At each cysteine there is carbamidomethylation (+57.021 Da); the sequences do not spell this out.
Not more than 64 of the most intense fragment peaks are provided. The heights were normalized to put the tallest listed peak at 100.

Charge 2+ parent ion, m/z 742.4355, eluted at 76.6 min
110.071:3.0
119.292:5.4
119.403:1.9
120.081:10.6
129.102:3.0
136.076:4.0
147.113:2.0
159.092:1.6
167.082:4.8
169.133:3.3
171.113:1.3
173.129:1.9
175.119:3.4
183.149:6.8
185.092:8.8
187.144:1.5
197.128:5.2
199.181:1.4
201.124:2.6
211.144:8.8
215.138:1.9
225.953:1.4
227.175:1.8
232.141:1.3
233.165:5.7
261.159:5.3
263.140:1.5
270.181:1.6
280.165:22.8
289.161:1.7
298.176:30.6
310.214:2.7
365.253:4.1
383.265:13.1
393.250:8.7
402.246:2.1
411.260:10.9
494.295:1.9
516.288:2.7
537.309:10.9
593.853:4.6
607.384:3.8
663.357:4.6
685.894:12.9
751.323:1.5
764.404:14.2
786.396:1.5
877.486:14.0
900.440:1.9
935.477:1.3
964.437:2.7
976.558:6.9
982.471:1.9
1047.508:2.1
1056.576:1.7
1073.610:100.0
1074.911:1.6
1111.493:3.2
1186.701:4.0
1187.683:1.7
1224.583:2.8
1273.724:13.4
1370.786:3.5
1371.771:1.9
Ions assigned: y1 175.119; y2 232.141; y3 289.161; y4 402.246; y5 516.288; y6 663.357; y7 764.404; y8 877.486; y9 976.558; y10 1073.610; y10²⁺ 537.309; y11 1186.701; y11²⁺ 593.853; y12 1273.724; y13 1370.786; y13²⁺ 685.894; b2 211.144; b3 298.176; b4 411.260; b6 607.384; y10-NH3 1056.576; b3-H2O 280.165; b4-H2O 393.250; a2 183.149; a3 270.181; a4 383.265; internal PS-H2O 167.082; internal PV-CO 169.133; internal LG 171.113; internal SL-CO 173.129; internal PS 185.092; internal IT-CO 187.144; internal PV 197.128; internal SL 201.124; internal IT 215.138; internal LPV 310.214; internal PSLPV 494.295; imm. F 120.081
Sequence: IPSLPVITFNLGGR
P(correct): 0.99
Mods: none; Chemical formula: C69H114N18O18; Monoisotopic mass: 1482.8558 Da; Precursor mass error: +0.4 ppm; Share of listed intensity explained: 84%; Bond coverage: 13 of 13; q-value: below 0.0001; Observed mass: 1482.856 Da

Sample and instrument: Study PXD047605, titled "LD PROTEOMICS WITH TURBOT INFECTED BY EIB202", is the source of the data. Sample organism: Scophthalmus maximus. Recorded for this sample: material: liver lipid droplets; time: 48 hours post-injection; treatment: PBS injection (control). Proteolysis: trypsin. The peptide ions were fragmented by HCD; the mass spectrometer was Q Exactive HF.